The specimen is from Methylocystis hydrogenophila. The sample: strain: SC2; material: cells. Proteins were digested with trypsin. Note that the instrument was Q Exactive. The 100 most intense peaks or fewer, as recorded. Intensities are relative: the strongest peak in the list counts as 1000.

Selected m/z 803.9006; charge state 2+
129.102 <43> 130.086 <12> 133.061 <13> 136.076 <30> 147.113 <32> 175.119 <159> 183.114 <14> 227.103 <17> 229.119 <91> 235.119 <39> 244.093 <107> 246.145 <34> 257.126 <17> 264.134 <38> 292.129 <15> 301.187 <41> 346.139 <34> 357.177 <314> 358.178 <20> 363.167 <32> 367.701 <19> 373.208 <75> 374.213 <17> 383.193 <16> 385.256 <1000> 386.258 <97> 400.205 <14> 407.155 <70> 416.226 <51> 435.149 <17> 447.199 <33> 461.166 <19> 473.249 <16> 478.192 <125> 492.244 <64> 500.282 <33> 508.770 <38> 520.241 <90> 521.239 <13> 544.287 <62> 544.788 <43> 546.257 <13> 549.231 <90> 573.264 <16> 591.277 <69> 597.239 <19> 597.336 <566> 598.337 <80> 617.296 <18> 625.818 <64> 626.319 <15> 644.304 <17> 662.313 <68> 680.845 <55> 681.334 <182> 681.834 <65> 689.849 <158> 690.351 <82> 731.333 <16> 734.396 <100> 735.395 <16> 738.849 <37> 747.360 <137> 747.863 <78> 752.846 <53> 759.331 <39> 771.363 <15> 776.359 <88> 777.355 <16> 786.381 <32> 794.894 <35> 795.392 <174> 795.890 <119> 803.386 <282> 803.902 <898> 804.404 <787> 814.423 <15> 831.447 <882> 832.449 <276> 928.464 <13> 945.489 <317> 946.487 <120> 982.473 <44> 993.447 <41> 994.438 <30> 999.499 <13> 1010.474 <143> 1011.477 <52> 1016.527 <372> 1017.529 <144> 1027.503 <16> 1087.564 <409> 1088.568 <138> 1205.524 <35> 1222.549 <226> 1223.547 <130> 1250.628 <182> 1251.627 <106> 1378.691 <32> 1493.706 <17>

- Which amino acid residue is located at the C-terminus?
  Arginine (R)

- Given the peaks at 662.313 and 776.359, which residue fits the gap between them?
  Delta = 114.046; match: asparagine (N) (residue mass 114.043).

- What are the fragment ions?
  175.119 is y1+; 385.256 is y3+; 500.282 is y4+; 597.336 is y5+; 734.396 is y6+; 831.447 is y7+; 416.226 is y7++; 945.489 is y8+; 473.249 is y8++; 1016.527 is y9+; 508.770 is y9++; 1087.564 is y10+; 544.287 is y10++; 1250.628 is y11+; 625.818 is y11++; 1378.691 is y12+; 689.849 is y12++; 1493.706 is y13+; 747.360 is y13++; 229.119 is b2+; 357.177 is b3+; 520.241 is b4+; 591.277 is b5+; 662.313 is b6+; 776.359 is b7+; 1010.474 is b9+; 1222.549 is b11+; 814.423 is y7-NH3+; 928.464 is y8-NH3+; 999.499 is y9-NH3+; 680.845 is y12-H2O++; 681.334 is y12-NH3++; 738.849 is y13-NH3++; 573.264 is b5-H2O+; 644.304 is b6-H2O+; 759.331 is b7-NH3+; 993.447 is b9-NH3+; 1205.524 is b11-NH3+; 492.244 is a4+; 982.473 is a9+; 794.894 is precursor-H2O++; 795.392 is precursor-NH3++; 803.902 is precursor++; 235.119 is internal PH; 244.093 is internal DQ; 257.126 is internal AAN; 264.134 is internal QY-CO; 292.129 is internal QY; 363.167 is internal QYA; 407.155 is internal DQY; 447.199 is internal PHPD; 478.192 is internal DQYA; 136.076 is Y immonium; 358.178 is b3+ iso1; 386.258 is y3+ iso1; 544.788 is y10++ iso1; 598.337 is y5+ iso1; 626.319 is y11++ iso1; 681.834 is y12-NH3++ iso1; 690.351 is y12++ iso1; 735.395 is y6+ iso1; 747.863 is y13++ iso1; 777.355 is b7+ iso1; 795.890 is precursor-NH3++ iso1; 804.404 is precursor++ iso1; 832.449 is y7+ iso1; 946.487 is y8+ iso1; 1011.477 is b9+ iso1; 1017.529 is y9+ iso1; 1088.568 is y10+ iso1; 1223.547 is b11+ iso1; 1251.627 is y11+ iso1

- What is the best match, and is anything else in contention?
  1) IDQYAANPHPDPIR 0.99

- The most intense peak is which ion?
  The peak at m/z 385.256 is assigned to y3+, which represents the last 3 residues (PIR), charge 1+.